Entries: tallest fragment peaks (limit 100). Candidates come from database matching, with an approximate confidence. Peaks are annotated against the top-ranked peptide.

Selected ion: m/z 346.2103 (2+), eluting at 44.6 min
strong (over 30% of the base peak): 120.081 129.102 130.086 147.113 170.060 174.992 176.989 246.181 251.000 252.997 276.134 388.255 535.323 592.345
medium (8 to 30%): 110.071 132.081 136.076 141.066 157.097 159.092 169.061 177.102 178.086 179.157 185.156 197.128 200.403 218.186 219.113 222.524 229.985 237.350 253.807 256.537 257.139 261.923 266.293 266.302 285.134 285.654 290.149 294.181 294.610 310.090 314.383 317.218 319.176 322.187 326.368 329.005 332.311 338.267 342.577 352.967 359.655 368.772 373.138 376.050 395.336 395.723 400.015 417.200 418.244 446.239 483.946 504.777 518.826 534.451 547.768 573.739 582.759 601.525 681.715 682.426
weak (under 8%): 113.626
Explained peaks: y1 +K (147.113), y2 +V (246.181), y3 +A (317.218), y4 +A (388.255), y5 +F (535.323), y6 +G (592.345), b2 +VG (157.097), b5 +FAA (446.239), y1-NH3 (130.086), a2 (129.102), a5 (418.244), int(GFA) (276.134), int(FAA) (290.149), F immonium (120.081)
Suggested sequence: VGFAAVK
Probability: 99%
Chemical formula: C33H54N8O8 | Calculated mass: 690.4065 Da | Intensity explained: 38% | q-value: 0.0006 | Source protein: Uncharacterized protein (CHLRE_08g365692v5, A0A2K3DGU2) | Position in protein: 439-445 | Taxon: Chlamydomonas reinhardtii | Residues whose order the peaks leave open: none

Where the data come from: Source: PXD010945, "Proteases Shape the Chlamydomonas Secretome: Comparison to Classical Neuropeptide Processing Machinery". The sample was sourced from Chlamydomonas reinhardtii. Conditions of this sample: material: soluble secretome of mating gametes; extract: SDS-PAGE gel slice, tryptic digest. The sample was digested using trypsin. What were the spectra measured on? Orbitrap Fusion.